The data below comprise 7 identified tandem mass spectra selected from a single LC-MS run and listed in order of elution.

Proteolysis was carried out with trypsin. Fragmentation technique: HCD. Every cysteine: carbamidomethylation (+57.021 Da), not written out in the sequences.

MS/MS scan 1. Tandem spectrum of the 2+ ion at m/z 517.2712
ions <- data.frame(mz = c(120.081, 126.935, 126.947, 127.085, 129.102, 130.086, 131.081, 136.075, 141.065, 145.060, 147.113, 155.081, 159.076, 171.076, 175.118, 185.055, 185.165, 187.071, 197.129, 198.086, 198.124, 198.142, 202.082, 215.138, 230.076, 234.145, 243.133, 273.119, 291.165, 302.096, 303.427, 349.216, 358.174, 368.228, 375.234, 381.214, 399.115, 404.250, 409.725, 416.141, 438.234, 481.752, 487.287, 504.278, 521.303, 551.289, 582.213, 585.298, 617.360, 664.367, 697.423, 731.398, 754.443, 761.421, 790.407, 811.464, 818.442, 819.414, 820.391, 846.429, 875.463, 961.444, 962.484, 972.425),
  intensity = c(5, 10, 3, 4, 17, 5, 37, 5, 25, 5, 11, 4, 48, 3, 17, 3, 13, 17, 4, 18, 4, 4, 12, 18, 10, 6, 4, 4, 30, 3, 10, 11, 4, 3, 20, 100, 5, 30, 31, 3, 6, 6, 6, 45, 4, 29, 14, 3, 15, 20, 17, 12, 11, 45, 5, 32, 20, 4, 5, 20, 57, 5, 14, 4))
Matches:
- ASGGPLM(ox)IGSK: 99%
Fragment annotation:
* 127.085 = int. GP-28
* 129.102 = y1-18
* 130.086 = y1-17
* 131.081 = a2
* 141.065 = b2-18
* 145.060 = int. SG
* 147.113 = y1
* 155.081 = int. GP
* 159.076 = b2
* 198.086 = b3-18
* 202.082 = int. SGG
* 234.145 = y2
* 273.119 = b4
* 291.165 = y3
* 349.216 = y7-64^2
* 381.214 = y7^2
* 404.250 = y4
* 409.725 = y8^2
* 438.234 = y9^2
* 481.752 = y10^2
* 487.287 = y5-64
* 551.289 = y5
* 664.367 = y6
* 697.423 = y7-64
* 754.443 = y8-64
* 761.421 = y7
* 811.464 = y9-64
* 818.442 = y8
* 875.463 = y9

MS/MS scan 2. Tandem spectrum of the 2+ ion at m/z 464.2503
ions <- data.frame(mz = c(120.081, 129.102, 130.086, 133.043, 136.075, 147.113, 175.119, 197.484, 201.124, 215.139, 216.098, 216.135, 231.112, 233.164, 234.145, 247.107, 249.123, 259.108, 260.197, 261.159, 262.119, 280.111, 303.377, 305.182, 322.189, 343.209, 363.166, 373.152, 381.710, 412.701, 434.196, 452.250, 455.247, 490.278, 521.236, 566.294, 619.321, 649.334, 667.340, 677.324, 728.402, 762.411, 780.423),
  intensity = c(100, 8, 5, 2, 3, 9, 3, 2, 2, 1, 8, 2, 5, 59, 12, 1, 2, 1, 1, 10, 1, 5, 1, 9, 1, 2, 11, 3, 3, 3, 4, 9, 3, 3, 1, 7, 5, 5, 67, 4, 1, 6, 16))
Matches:
- FLTNFASK: 99%
Fragment annotation:
* 120.081 = immonium F
* 129.102 = y1-18
* 130.086 = y1-17
* 147.113 = y1
* 215.139 = int. LT
* 216.098 = int. TN
* 216.135 = y2-18
* 233.164 = a2
* 234.145 = y2
* 261.159 = b2
* 262.119 = int. NF
* 305.182 = y3
* 363.166 = int. TNF
* 381.710 = y7-18^2
* 452.250 = y4
* 455.247 = p-18^2
* 566.294 = y5
* 649.334 = y6-18
* 667.340 = y6
* 677.324 = b6-17
* 762.411 = y7-18
* 780.423 = y7

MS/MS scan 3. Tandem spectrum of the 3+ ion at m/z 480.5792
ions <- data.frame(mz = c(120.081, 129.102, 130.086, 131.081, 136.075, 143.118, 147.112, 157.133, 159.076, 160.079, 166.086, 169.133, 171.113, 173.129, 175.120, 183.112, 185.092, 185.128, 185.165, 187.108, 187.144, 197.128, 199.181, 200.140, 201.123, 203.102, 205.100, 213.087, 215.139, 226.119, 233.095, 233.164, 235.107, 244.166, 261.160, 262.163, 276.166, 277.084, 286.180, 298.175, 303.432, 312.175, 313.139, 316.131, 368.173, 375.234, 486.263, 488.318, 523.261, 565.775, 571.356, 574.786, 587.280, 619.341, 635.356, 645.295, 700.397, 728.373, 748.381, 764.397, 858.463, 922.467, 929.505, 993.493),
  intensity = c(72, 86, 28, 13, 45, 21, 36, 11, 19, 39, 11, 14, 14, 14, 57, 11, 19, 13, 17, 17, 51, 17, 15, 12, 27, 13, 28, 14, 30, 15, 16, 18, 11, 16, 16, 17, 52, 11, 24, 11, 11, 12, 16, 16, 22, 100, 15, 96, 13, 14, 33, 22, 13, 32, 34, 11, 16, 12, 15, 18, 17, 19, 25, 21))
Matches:
- MTTLASAEM(ox)IVTR: 99%
Fragment annotation:
* 175.120 = y1
* 205.100 = a2
* 233.095 = b2
* 276.166 = y2
* 316.131 = b3-18
* 375.234 = y3
* 488.318 = y4
* 571.356 = y5-64
* 587.280 = b6-18
* 635.356 = y5
* 700.397 = y6-64
* 764.397 = y6
* 858.463 = y8-64
* 922.467 = y8
* 929.505 = y9-64
* 993.493 = y9

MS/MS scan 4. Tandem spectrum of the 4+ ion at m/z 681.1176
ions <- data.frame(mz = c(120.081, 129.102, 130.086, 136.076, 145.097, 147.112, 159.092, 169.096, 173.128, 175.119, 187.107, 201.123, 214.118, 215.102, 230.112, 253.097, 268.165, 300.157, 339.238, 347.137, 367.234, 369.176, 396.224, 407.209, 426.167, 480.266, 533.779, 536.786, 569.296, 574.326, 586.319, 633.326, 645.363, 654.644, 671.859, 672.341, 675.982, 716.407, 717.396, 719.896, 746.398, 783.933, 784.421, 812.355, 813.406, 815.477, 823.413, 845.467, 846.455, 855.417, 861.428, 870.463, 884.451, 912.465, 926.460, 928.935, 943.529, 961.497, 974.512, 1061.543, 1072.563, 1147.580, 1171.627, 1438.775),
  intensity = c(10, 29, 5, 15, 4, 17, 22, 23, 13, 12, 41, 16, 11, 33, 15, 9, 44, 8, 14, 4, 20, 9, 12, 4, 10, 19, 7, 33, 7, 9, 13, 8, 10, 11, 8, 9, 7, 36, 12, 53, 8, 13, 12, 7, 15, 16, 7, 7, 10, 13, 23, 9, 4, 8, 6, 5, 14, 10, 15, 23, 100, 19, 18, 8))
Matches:
- DVVEKNQVATAGAPAVVPSGDKIGEAAK: 90%
Fragment annotation:
* 129.102 = y1-18
* 130.086 = y1-17
* 145.097 = y3^2
* 147.112 = y1
* 169.096 = int. AP
* 187.107 = a2
* 201.123 = y2-17
* 215.102 = b2
* 230.112 = int. TAG
* 268.165 = int. PAV
* 300.157 = int. IGE
* 367.234 = int. PAVV
* 407.209 = b7^2
* 480.266 = y15^3
* 533.779 = b10-18^2
* 536.786 = y11^2
* 569.296 = b11-18^2
* 586.319 = y12^2
* 633.326 = b13-18^2
* 719.896 = y15^2
* 783.933 = y17^2
* 813.406 = b7
* 870.463 = y9-18
* 912.465 = b8
* 1072.563 = y11
* 1171.627 = y12
* 1438.775 = y15

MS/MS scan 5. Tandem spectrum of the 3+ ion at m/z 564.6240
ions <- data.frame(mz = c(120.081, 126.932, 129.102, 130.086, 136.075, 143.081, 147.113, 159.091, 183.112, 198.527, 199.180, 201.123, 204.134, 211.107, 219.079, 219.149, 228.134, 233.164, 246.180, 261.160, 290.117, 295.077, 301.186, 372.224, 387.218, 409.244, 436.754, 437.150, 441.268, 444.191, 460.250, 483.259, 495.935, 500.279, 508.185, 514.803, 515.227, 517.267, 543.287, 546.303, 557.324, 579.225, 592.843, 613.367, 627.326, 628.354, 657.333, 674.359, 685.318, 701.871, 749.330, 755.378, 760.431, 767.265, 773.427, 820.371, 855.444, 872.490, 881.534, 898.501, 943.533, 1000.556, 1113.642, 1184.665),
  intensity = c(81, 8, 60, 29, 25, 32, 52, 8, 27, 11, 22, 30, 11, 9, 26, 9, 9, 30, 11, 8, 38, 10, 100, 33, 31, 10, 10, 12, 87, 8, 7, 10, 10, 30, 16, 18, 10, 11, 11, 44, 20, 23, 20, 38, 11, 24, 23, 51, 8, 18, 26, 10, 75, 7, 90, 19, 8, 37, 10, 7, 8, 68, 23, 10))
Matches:
- AAM(ox)M(ox)AALGAVVQHYVK: 99%
Fragment annotation:
* 129.102 = y1-18
* 130.086 = y1-17
* 136.075 = immonium Y
* 143.081 = b2
* 147.113 = y1
* 219.079 = int. AM(ox)
* 228.134 = int. VQ
* 246.180 = y2
* 290.117 = b3
* 295.077 = int. M(ox)M(ox)
* 387.218 = y6^2
* 409.244 = y3
* 436.754 = y7^2
* 437.150 = b4
* 444.191 = b5-64
* 508.185 = b5
* 515.227 = b6-64
* 517.267 = y14^3
* 543.287 = p-64^3
* 546.303 = y4
* 557.324 = y10^2
* 579.225 = b6
* 592.843 = y11^2
* 628.354 = y12^2
* 657.333 = y5-17
* 674.359 = y5
* 701.871 = y13^2
* 749.330 = b8
* 773.427 = y6
* 820.371 = b9
* 872.490 = y7
* 943.533 = y8
* 1000.556 = y9
* 1113.642 = y10
* 1184.665 = y11

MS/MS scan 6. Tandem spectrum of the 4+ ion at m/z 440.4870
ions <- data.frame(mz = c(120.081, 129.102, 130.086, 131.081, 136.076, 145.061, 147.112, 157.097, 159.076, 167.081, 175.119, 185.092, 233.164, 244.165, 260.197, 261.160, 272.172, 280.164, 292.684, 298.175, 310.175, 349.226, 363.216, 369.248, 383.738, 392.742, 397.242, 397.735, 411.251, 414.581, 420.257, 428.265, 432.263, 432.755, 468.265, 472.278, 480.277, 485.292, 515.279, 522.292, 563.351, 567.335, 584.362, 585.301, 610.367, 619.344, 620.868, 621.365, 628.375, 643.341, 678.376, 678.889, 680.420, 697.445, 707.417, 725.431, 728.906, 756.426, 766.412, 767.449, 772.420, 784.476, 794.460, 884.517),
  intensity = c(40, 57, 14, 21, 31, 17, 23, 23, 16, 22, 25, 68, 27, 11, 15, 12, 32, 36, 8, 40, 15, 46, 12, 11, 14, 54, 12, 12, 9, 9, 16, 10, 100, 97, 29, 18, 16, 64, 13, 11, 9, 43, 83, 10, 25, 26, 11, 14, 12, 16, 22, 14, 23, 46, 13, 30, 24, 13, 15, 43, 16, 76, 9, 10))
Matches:
- GSASTDDKLKLYGLYK: 90%
Fragment annotation:
* 129.102 = y1-18
* 130.086 = y1-17
* 136.076 = immonium Y
* 145.061 = b2
* 147.112 = y1
* 310.175 = y2
* 480.277 = y4
* 515.279 = y13^3
* 563.351 = y9^2
* 620.868 = y10^2
* 621.365 = y10^2+i
* 643.341 = y5
* 678.376 = y11^2
* 728.906 = y12^2
* 756.426 = y6
* 772.420 = y13^2
* 884.517 = y7

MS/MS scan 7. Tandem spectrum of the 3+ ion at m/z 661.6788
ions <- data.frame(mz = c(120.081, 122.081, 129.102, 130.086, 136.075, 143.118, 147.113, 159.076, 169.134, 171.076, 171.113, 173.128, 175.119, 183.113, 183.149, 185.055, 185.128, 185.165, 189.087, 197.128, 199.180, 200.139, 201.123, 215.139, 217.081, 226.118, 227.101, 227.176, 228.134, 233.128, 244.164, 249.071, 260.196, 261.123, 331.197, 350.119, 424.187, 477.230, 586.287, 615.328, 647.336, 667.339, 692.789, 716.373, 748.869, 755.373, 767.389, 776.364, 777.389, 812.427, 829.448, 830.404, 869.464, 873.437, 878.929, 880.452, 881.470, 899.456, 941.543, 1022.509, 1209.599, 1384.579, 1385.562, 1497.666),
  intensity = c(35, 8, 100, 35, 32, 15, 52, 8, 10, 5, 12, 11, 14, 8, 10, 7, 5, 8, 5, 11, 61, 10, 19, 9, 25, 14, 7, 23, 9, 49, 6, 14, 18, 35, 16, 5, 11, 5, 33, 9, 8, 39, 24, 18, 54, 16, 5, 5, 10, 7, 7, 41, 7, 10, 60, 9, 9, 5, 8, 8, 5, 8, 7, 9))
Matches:
- LLPYYPYRDDGEQILK: 90%
Fragment annotation:
* 129.102 = y1-18
* 130.086 = y1-17
* 136.075 = immonium Y
* 147.113 = y1
* 199.180 = a2
* 227.176 = b2
* 260.196 = y2
* 424.187 = int. PYY
* 586.287 = y14^3
* 667.339 = y11^2
* 748.869 = y12^2
* 830.404 = y13^2
* 878.929 = y14^2